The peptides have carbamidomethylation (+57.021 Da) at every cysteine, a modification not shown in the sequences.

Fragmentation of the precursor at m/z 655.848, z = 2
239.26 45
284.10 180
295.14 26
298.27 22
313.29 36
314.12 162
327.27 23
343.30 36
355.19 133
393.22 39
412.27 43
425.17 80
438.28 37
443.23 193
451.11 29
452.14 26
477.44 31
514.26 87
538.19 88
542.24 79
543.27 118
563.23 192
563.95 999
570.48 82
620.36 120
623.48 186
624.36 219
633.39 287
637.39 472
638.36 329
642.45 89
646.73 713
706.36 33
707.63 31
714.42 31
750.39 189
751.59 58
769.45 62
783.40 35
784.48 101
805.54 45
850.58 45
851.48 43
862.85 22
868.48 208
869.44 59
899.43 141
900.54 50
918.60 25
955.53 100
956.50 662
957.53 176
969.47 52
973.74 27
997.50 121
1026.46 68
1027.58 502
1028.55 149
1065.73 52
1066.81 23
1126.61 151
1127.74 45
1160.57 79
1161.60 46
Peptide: AIVAGDQNVEYK(+4)
Estimated confidence: confident
Alternative assignments: -
PTMs: a SILAC label on K12; Calculated mass: 1309.6816 Da; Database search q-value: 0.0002; From protein: Four and a half LIM domains protein 1 (FHL1, Q13642); Location: 107-118; Organism: Homo sapiens; Observed mass: 1309.681 Da
Assigned peaks: y2 at 314.12, y3 at 443.23, y4 at 542.24, y6 at 784.48, y7 at 899.43, y8 at 956.50, y9 at 1027.58, y9^2 at 514.26, y10 at 1126.61, y10^2 at 563.95, y11^2 at 620.36, b3 at 284.10, b4 at 355.19, b5 at 412.27, b8 at 769.45, b9 at 868.48, b10 at 997.50, b11 at 1160.57, y3-H2O at 425.17, b7-H2O at 637.39, b9-H2O at 850.58, a4 at 327.27, a10 at 969.47, prec-H2O^2 at 646.73, b9 M+1 at 869.44, y7 M+1 at 900.54, y8 M+1 at 957.53, y9 M+1 at 1028.55, y10 M+1 at 1127.74, b11 M+1 at 1161.60

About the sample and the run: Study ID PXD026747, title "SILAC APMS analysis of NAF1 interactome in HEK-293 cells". The sample under study is from Homo sapiens. Peptides were produced with trypsin as the protease. Acquisition instrument: LTQ Orbitrap Elite. Fragments were measured at unit resolution, so match them within 0.5 m/z.